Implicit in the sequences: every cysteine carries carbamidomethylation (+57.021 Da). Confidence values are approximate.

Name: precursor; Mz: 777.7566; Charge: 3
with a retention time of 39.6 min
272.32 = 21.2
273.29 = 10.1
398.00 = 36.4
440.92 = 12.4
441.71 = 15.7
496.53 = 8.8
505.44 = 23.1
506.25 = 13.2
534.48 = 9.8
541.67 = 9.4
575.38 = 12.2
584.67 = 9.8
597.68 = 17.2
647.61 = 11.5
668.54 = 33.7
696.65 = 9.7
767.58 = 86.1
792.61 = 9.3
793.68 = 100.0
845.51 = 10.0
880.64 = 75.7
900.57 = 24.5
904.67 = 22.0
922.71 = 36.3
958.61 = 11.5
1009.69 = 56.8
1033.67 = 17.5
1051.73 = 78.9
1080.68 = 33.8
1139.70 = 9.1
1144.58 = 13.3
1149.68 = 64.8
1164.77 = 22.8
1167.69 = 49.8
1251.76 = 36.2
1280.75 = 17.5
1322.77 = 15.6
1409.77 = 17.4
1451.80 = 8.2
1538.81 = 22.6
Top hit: (ac)-SGRPLDVLEASLEEPVTVHLK
How sure: 99%
PTMs: acetylation on the N-terminus
Calculated mass: 2330.2482 Da
Precursor error: -0.1 ppm
Matched intensity: 83%
Measured neutral mass: 2330.248 Da
Peak assignments:
793.68: y7
767.58: b7
1051.73: y9
880.64: b8
1149.68: b11-H2O
1009.69: b9
1167.69: b11
922.71: y8
1251.76: y11
1080.68: b10
668.54: b6
505.44: b9^2
1164.77: y10
1538.81: b14
904.67: y8-H2O
1033.67: y9-H2O
1280.75: b12
1409.77: b13
597.68: y5
441.71: y12^3
1322.77: y12
440.92: b8^2
575.38: b11-H2O^2
584.67: b11^2
696.65: y6
496.53: y4
1451.80: y13

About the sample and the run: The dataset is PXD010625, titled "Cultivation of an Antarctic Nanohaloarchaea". Recorded for this sample: run type: fraction series; organism: Candidatus Nanohaloarchaeum antarcticus with Halorubrum lacusprofundi (enrichment co-culture); material: cells (whole cell protein extract); extract: SDS-PAGE gel slice, in-gel trypsin digest; fraction: gel slice below 52 kDa. Protease for the digest: trypsin. The spectra were recorded on Orbitrap Fusion Lumos. Expect fragment mass errors of up to 0.5 m/z.